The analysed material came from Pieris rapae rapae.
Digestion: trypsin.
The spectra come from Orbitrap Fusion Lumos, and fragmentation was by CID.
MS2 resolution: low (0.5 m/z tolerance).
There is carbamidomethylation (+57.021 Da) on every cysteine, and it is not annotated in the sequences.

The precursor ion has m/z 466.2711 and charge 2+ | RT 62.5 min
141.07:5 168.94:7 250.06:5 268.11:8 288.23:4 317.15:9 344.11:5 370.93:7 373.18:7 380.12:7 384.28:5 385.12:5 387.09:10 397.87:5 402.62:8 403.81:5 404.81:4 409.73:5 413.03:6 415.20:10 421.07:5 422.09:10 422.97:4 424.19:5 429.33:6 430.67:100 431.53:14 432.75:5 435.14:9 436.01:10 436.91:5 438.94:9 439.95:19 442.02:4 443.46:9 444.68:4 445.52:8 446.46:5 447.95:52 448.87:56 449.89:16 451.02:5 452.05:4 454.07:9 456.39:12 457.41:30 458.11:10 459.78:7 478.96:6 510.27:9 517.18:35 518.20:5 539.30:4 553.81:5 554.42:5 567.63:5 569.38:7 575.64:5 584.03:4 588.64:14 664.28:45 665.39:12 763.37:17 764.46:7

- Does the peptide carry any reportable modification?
  No, there is none to report.

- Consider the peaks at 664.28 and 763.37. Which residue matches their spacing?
  Observed 99.09, residue mass 99.07, matched to valine (V).

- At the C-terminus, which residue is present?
  R, arginine.

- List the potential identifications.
  APVFSLAAR (98%)

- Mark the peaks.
  a2 at 141.07, b3-18 at 250.06, b3 at 268.11, y3 at 317.15, b4 at 415.20, y8^2+ at 430.67, p-18^2+ at 457.41, y5 at 517.18, y5 13C at 518.20, y6 at 664.28, y6 13C at 665.39, y7 at 763.37, y7 13C at 764.46

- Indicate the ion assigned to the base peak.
  m/z 430.67 is labelled y8^2+, which refers to the last 8 residues (PVFSLAAR), charge 2+.

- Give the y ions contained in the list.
  y3, y5, y6, y7 and y8.

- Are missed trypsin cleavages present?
  No, none.

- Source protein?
  Uncharacterized protein (PIBRA_LOCUS8641, A0A9P0TIB5, Pieris brassicae), residues 169 to 177 (not unique: other genes encoding it, 1).